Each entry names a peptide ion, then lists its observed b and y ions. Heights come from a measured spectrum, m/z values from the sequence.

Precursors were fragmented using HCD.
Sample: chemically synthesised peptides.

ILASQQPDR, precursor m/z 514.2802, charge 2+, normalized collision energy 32
175.119:0.080 [y1+]
227.175:0.330 [b2+]
298.213:0.040 [b3+]
365.678:0.020 [y6++]
387.199:0.160 [y3+]
457.738:0.020 [y8++]
515.257:0.090 [y4+]
643.316:0.080 [y5+]
730.348:0.290 [y6+]
801.385:1.000 [y7+]
914.469:0.150 [y8+]

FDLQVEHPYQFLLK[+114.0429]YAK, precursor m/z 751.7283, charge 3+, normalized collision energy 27
147.113:0.070 [y1+]
218.150:0.060 [y2+]
263.103:0.600 [b2+]
368.721:0.050 [y5++]
376.187:0.170 [b3+]
381.213:0.170 [y3+]
425.263:0.040 [y6++]
498.797:0.040 [y7++]
504.245:0.120 [b4+]
565.269:0.040 [b9++]
603.314:0.090 [b5+]
623.351:0.200 [y4+]
629.299:0.110 [b10++]
692.885:0.200 [y10++]
702.833:0.090 [b11++]
736.435:0.350 [y5+]
761.414:0.220 [y11++]
825.936:0.250 [y12++]
849.519:0.150 [y6+]
869.415:0.120 [b7+]
875.470:1.000 [y13++]
939.499:0.710 [y14++]
996.041:0.950 [y15++]
1053.555:0.570 [y16++]
1054.036:0.670 [b16++]
1257.590:0.070 [b10+]
1384.762:0.210 [y10+]

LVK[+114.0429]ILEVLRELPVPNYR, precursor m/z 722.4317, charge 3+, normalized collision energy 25
175.119:0.030 [y1+]
213.160:0.210 [b2+]
373.203:0.090 [y6++]
429.745:0.010 [y7++]
455.298:0.310 [b3+]
549.278:0.130 [y4+]
568.382:0.130 [b4+]
572.317:0.090 [y9++]
589.885:0.060 [b9++]
628.859:0.090 [y10++]
648.346:0.020 [y5+]
654.406:0.270 [b10++]
678.393:0.130 [y11++]
681.466:0.050 [b5+]
710.948:0.930 [b11++]
742.915:0.260 [y12++]
745.399:1.000 [y6+]
759.474:0.030 [b12++]
799.457:0.590 [y13++]
809.009:0.060 [b13++]
810.508:0.030 [b6+]
855.999:0.910 [y14++]
858.483:0.150 [y7+]
909.577:0.020 [b7+]
977.068:0.840 [y15++]
987.526:0.030 [y8+]
1022.661:0.020 [b8+]
1026.602:0.050 [y16++]
1307.805:0.010 [b10+]
1420.889:0.030 [b11+]

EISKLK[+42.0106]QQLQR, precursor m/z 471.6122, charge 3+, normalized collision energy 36
175.119:0.710 [y1+]
303.178:0.770 [y2+]
371.229:0.070 [b6++]
416.262:0.970 [y3+]
421.746:0.030 [y6++]
542.335:0.170 [y8++]
544.320:1.000 [y4+]
585.851:0.400 [y9++]
672.379:0.940 [y5+]
741.451:0.030 [b6+]
842.484:0.740 [y6+]
955.568:0.790 [y7+]

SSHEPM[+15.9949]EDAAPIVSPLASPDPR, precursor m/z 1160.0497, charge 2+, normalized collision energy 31
175.119:0.040 [y1+]
272.172:1.000 [y2+]
312.130:0.180 [b3+]
441.173:0.410 [b4+]
484.251:0.020 [y4+]
538.226:0.010 [b5+]
571.283:0.070 [y5+]
642.321:0.020 [y6+]
685.261:0.020 [b6+]
814.304:0.020 [b7+]
852.457:0.080 [y8+]
929.331:0.040 [b8+]
939.489:0.080 [y9+]
939.967:0.060 [y18++]
1000.368:0.050 [b9+]
1038.558:0.030 [y10+]
1071.405:0.120 [b10+]
1073.018:0.040 [y20++]
1248.695:0.270 [y12+]
1281.542:0.020 [b12+]
1319.732:0.060 [y13+]
1380.610:0.020 [b13+]
1390.769:0.060 [y14+]
1467.642:0.020 [b14+]
1505.796:0.030 [y15+]
1634.838:0.020 [y16+]
1878.927:0.070 [y18+]

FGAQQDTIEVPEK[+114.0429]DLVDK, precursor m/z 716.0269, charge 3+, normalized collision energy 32
147.113:0.090 [y1+]
205.097:0.200 [b2+]
262.140:0.160 [y2+]
276.134:0.060 [b3+]
361.208:0.050 [y3+]
404.193:0.080 [b4+]
474.292:0.090 [y4+]
529.280:0.740 [y8++]
532.251:0.060 [b5+]
578.814:0.050 [y9++]
589.319:0.100 [y5+]
647.278:0.080 [b6+]
748.326:0.180 [b7+]
831.457:0.140 [y6+]
861.410:0.110 [b8+]
893.436:0.010 [b15++]
960.500:0.120 [y7+]
990.453:0.120 [b9+]
1057.552:1.000 [y8+]
1089.521:0.020 [b10+]
1156.621:0.100 [y9+]
1285.663:0.090 [y10+]
1398.747:0.010 [y11+]
1499.795:0.010 [y12+]
1614.822:0.010 [y13+]

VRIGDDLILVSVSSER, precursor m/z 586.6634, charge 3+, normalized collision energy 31
175.119:0.090 [y1+]
304.162:0.020 [y2+]
385.214:0.050 [b7++]
391.194:0.110 [y3+]
441.756:0.070 [b8++]
478.226:0.390 [y4+]
498.298:0.040 [b9++]
541.309:0.030 [b5+]
577.294:0.270 [y5+]
656.336:0.250 [b6+]
664.326:1.000 [y6+]
763.394:0.590 [y7+]
769.420:0.680 [b7+]
876.479:0.340 [y8+]
882.504:0.840 [b8+]
989.563:0.020 [y9+]
995.588:0.390 [b9+]
1094.657:0.030 [b10+]
1181.689:0.010 [b11+]

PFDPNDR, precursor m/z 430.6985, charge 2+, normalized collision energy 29
175.119:0.100 [y1+]
245.128:0.070 [b2+]
251.124:0.010 [y4++]
360.155:0.130 [b3+]
501.242:1.000 [y4+]
616.269:0.270 [y5+]
763.337:0.310 [y6+]

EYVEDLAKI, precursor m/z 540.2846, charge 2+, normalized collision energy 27
132.102:0.170 [y1+]
260.197:0.420 [y2+]
293.113:0.270 [b2+]
331.234:0.220 [y3+]
392.182:0.040 [b3+]
394.232:0.170 [y7++]
444.318:0.180 [y4+]
475.763:0.020 [y8++]
521.224:0.020 [b4+]
559.345:0.570 [y5+]
636.251:0.020 [b5+]
688.388:1.000 [y6+]
749.335:0.030 [b6+]
787.456:0.680 [y7+]
820.372:0.020 [b7+]
948.467:0.010 [b8+]
950.519:0.060 [y8+]

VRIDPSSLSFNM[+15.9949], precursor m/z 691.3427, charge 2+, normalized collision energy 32
166.053:0.820 [y1+]
256.177:0.080 [b2+]
280.096:0.810 [y2+]
427.165:0.150 [y3+]
478.264:0.090 [b9++]
484.288:1.000 [b4+]
514.197:0.080 [y4+]
668.373:0.230 [b6+]
755.405:0.410 [b7+]
868.489:0.610 [b8+]
955.521:0.500 [b9+]
1102.589:0.370 [b10+]
1216.632:0.290 [b11+]

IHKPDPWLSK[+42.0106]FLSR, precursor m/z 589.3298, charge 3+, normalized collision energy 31
175.119:0.070 [y1+]
251.150:0.290 [b2+]
262.151:0.090 [y2+]
296.166:0.030 [b5++]
346.708:0.040 [y5++]
375.235:0.110 [y3+]
379.245:0.050 [b3+]
390.224:0.050 [y6++]
437.732:0.200 [b7++]
446.766:0.040 [y7++]
494.274:0.100 [b8++]
522.303:0.340 [y4+]
588.332:0.080 [y9++]
591.325:0.110 [b5+]
622.843:0.010 [b10++]
688.378:0.010 [b6+]
692.409:0.210 [y5+]
758.420:0.120 [y12++]
779.441:1.000 [y6+]
826.949:0.020 [y13++]
874.457:0.100 [b7+]
892.525:0.420 [y7+]
1078.604:0.060 [y8+]
1175.657:0.090 [y9+]
1387.737:0.030 [y11+]

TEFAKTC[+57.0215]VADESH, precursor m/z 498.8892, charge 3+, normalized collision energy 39
156.077:1.000 [y1+]
231.098:0.230 [b2+]
243.109:0.300 [y2+]
372.151:0.090 [y3+]
378.166:0.020 [b3+]
487.178:0.120 [y4+]
523.732:0.050 [y9++]
558.215:0.200 [y5+]
657.284:0.070 [y6+]
817.315:0.060 [y7+]
918.362:0.090 [y8+]
1046.457:0.020 [y9+]

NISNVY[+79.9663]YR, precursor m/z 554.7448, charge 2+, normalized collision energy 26
175.119:0.020 [y1+]
228.134:0.220 [b2+]
315.166:0.030 [b3+]
338.182:0.020 [y2+]
441.181:0.010 [y6++]
497.723:0.030 [y7++]
528.278:0.020 [b5+]
581.212:0.140 [y3+]
680.280:0.070 [y4+]
794.323:0.150 [y5+]
881.355:1.000 [y6+]